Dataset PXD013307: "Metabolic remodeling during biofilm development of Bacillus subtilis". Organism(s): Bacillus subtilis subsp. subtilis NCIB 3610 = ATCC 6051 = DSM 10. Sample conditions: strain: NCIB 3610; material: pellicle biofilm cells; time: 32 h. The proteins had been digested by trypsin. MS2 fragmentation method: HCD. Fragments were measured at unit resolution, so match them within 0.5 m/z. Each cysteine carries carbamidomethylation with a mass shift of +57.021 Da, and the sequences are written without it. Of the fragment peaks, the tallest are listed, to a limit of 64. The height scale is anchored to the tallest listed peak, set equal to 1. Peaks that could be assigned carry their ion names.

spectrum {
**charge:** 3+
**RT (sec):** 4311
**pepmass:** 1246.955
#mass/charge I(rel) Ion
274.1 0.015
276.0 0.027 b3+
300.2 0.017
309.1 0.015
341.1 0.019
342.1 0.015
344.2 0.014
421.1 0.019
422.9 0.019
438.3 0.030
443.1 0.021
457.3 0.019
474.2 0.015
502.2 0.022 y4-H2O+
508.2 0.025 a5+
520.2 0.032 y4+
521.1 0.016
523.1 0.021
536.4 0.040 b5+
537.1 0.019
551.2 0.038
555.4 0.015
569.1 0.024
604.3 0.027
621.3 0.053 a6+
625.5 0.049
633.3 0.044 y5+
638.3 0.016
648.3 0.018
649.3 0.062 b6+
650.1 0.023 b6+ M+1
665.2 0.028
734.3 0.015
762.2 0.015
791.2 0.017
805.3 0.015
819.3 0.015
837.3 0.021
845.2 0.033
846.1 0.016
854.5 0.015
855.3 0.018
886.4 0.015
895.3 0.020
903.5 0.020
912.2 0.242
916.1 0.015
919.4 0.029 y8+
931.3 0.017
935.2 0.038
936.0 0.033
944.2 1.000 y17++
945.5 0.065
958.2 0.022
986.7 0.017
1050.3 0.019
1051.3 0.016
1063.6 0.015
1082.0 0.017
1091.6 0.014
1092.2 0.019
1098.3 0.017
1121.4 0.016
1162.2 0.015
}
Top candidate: GFAFLLPEDTSLSDVFIPPNELNTAMNGDIVM[Oxidation]VR
Estimated probability: 90%
Runners-up: none
Modifications: oxidation on M32 | Calculated monoisotopic mass: 3737.8321 Da | Intensity explained: 51% | Bond coverage: 7 of 33 | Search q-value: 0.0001 | Source protein: Ribonuclease R (rnr, O32231) | Location: 82-115 | Protein's organism: Bacillus subtilis | Measured neutral mass: 3737.843 Da